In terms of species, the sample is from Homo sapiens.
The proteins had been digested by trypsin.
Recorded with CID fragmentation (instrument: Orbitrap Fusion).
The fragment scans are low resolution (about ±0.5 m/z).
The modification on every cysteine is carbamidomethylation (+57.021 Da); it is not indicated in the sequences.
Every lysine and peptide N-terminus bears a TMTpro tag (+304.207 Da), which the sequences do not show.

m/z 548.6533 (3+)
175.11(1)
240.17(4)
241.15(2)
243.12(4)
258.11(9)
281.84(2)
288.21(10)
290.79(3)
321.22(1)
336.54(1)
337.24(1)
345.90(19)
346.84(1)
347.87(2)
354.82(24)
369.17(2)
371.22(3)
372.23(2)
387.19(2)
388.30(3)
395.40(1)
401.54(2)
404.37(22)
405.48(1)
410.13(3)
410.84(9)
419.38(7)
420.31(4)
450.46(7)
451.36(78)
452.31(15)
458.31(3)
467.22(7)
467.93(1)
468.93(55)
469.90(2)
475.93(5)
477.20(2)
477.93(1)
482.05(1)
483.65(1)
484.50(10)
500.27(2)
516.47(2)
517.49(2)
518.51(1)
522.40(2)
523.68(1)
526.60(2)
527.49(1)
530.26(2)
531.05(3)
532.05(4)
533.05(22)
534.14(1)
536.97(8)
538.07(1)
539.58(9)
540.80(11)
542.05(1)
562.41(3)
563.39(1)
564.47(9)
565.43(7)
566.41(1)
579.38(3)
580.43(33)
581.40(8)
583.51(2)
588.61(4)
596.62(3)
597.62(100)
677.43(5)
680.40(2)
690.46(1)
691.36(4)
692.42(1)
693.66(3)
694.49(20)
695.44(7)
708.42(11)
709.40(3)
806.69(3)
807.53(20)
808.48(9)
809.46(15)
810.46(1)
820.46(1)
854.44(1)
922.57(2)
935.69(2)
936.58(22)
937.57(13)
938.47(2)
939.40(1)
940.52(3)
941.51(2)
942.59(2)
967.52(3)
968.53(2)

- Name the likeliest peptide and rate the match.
  FIELEQEK - 99%

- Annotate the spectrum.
  290.79 [y2++], 354.82 [y3++], 404.37 [b4++], 419.38 [y4++], 451.36 [y1], 468.93 [b5++], 475.93 [y5++], 533.05 [b6++], 540.80 [y6++], 562.41 [y2-H2O], 580.43 [y2], 581.40 [y2 isotope], 597.62 [b7++], 694.49 [b3], 695.44 [b3 isotope], 708.42 [y3], 709.40 [y3 isotope], 807.53 [b4], 808.48 [b4 isotope], 936.58 [b5], 937.57 [b5 isotope]

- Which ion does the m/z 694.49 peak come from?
  m/z 694.49 corresponds to b3, i.e. the first 3 residues (FIE), charge 1+.

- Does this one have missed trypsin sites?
  None were missed.

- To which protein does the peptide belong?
  A-kinase anchor protein 9 (AKAP9, Q99996), residues 2037 to 2044.